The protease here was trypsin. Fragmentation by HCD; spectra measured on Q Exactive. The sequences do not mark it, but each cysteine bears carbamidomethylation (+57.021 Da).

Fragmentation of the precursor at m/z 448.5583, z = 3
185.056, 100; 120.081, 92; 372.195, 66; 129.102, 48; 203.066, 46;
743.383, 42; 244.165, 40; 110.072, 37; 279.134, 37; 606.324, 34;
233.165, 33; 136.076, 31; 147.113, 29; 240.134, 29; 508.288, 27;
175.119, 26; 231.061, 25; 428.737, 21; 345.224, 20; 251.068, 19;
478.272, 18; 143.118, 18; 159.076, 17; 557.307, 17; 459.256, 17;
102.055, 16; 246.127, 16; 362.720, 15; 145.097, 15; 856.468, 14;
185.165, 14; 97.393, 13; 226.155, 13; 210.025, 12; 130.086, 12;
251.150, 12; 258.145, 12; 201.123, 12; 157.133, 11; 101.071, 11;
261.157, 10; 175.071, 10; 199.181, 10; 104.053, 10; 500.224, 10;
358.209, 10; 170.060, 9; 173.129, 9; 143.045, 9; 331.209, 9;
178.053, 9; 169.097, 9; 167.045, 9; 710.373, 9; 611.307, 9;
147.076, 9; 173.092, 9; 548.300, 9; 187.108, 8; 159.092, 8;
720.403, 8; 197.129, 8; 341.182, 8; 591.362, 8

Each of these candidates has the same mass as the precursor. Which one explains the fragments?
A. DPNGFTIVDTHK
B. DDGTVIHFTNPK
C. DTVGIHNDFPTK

Candidate B.

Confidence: firm, 98%
Fragment matches: 110.072 is immonium H | 120.081 is immonium F | 129.102 is y1-H2O | 130.086 is y1-NH3 | 147.113 is y1 | 159.076 is int(GT) | 173.129 is int(TV-CO) | 201.123 is int(TV) | 203.066 is a2 | 226.155 is y2-H2O | 231.061 is b2 | 240.134 is int(GTV-H2O) | 244.165 is y2 | 251.150 is int(IH) | 258.145 is int(GTV) | 341.182 is y3-NH3 | 358.209 is y3 | 372.195 is y6++ | 428.737 is y7++ | 459.256 is y4 | 478.272 is y8++ | 500.224 is int(HFTN) | 548.300 is y10-H2O++ | 557.307 is y10++ | 606.324 is y5 | 743.383 is y6 | 856.468 is y7